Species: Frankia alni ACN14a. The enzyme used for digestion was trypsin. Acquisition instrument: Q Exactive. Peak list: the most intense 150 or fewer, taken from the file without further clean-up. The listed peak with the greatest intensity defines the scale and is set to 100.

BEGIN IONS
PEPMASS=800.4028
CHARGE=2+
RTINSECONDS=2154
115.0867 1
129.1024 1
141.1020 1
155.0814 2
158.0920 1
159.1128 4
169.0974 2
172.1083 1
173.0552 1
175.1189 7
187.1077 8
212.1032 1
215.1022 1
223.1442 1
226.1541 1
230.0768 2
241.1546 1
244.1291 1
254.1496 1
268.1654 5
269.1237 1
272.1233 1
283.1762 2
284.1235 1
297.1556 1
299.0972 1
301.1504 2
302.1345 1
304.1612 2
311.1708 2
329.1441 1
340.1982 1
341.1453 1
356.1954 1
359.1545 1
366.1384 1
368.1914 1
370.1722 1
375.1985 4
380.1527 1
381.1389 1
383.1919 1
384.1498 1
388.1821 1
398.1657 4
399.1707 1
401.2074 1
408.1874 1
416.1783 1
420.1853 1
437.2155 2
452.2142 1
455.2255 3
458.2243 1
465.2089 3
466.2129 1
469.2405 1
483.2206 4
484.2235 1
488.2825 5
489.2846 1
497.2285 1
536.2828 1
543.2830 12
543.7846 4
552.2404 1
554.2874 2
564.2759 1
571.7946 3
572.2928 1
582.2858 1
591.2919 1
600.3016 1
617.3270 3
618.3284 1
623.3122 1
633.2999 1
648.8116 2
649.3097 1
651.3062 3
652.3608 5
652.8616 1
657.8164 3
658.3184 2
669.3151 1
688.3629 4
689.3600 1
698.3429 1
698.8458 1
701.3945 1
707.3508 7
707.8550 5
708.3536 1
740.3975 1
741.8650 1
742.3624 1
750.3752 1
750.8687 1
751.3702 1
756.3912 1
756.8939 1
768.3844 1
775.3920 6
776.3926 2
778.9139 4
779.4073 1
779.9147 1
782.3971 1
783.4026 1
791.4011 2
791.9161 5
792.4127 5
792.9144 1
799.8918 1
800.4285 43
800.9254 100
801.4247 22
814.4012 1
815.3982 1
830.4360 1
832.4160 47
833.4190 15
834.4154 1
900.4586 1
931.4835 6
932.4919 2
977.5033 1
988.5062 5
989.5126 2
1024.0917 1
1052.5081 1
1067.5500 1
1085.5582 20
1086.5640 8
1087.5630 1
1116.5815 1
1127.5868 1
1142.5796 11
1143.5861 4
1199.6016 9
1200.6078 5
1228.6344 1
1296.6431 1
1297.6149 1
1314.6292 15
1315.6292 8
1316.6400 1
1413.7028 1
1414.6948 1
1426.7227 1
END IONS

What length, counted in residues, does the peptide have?
The peptide has 17 residues.

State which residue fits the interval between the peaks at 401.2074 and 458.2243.
The distance between the peaks is 57.0169, which fits the residue mass of glycine (G), 57.0215.

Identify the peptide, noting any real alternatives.
VSVN[+0.9840]GGPGVGSAELAER - very high

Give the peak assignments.
internal GP (155.08), y(1)-NH3 (158.09), a(2) (159.11), b(2)-H2O (169.10), internal N[+0.9840]G (173.06), y(1) (175.12), b(2) (187.11), internal GGP (212.10), internal VN[+0.9840] (215.10), internal N[+0.9840]GG (230.08), internal VGS (244.13), internal PGV (254.15), b(3)-H2O (268.17), internal GGPG (269.12), internal VN[+0.9840]G (272.12), internal SVN[+0.9840]-H2O (284.12), internal GVGS (301.15), internal SVN[+0.9840] (302.13), y(2) (304.16), internal GPGV (311.17), internal VN[+0.9840]GG (329.14), internal SVN[+0.9840]G (359.15), y(3) (375.20), b(4)-H2O (383.19), b(4) (401.21), b(5) (458.22), internal PGVGSA (469.24), y(4) (488.28), y(4) isotope (489.28), y(11)++ (543.28), y(11)++ isotope (543.78), y(12)++ (571.79), y(12)++ isotope (572.29), y(13)++ (600.30), y(5) (617.33), y(5) isotope (618.33), y(14)-H2O++ (648.81), y(14)-H2O++ isotope (649.31), b(8)-H2O (651.31), y(14)++ (657.82), y(14)++ isotope (658.32), b(8) (669.32), y(6) (688.36), y(6) isotope (689.36), y(15)-H2O++ (698.34), y(15)-H2O++ isotope (698.85), y(15)++ (707.35), y(15)++ isotope (707.86), y(15)++ 2nd isotope (708.35), a(9) (740.40), y(16)-H2O++ (741.87), y(16)-H2O++ isotope (742.36), b(9)-H2O (750.38), b(9) (768.38), y(7) (775.39), y(7) isotope (776.39), precursor-H2O++ (791.40), y(8)-H2O (814.40), y(8)-H2O isotope (815.40), y(8) (832.42), y(8) isotope (833.42), y(8) 2nd isotope (834.42), y(9) (931.48), y(9) isotope (932.49), y(10) (988.51), y(10) isotope (989.51), y(11)-H2O (1067.55), y(11) (1085.56), y(11) isotope (1086.56), y(11) 2nd isotope (1087.56), y(12) (1142.58), y(12) isotope (1143.59), y(13) (1199.60), y(13) isotope (1200.61), b(15) (1296.64), y(14) (1314.63), y(14) isotope (1315.63), y(14) 2nd isotope (1316.64), y(15) (1413.70), y(15) isotope (1414.69)

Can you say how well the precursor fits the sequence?
Computed m/z 800.4023, giving +0.6 ppm error.